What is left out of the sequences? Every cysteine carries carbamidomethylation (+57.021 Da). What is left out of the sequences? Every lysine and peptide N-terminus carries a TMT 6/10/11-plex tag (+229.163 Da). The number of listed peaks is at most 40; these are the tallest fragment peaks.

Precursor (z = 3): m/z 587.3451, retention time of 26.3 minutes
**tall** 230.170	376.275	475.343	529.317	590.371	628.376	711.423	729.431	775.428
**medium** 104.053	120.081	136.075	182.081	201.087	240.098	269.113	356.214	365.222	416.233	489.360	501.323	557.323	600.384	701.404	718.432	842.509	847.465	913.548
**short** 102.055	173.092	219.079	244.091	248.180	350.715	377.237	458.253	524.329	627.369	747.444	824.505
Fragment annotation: 376.275 = y1, 475.343 = y2, 590.371 = y3, 718.432 = y4, 847.465 = y5, 701.404 = y11²⁺, 416.233 = b2, 529.317 = b3, 628.376 = b4, 729.431 = b5, 842.509 = b6, 913.548 = b7, 350.715 = y4-H2O²⁺, 711.423 = b5-H2O, 824.505 = b6-H2O, 501.323 = a3, 173.092 = internal AE-CO, 201.087 = internal AE, 244.091 = internal QD, 102.055 = E immonium, 230.170 = tag ion
Assignment: EGIVTIAEQDVK
Probability: 99%
Modifications: only the fixed ones
Elemental formula: C72[13C]8H136N16[15N]2O25
Calculated monoisotopic mass: 1759.0133 Da
Precursor error: +0.1 ppm
Share of listed intensity explained: 71%
Cleavages seen: 11 of 11
Neutral mass: 1759.013 Da
Residues the ladder does not order: none

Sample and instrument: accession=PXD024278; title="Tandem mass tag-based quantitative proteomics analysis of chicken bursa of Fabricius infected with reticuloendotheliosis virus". Organism: Gallus gallus. Protein digestion was performed with trypsin. The instrument was Q Exactive Plus, and the fragmentation method was HCD.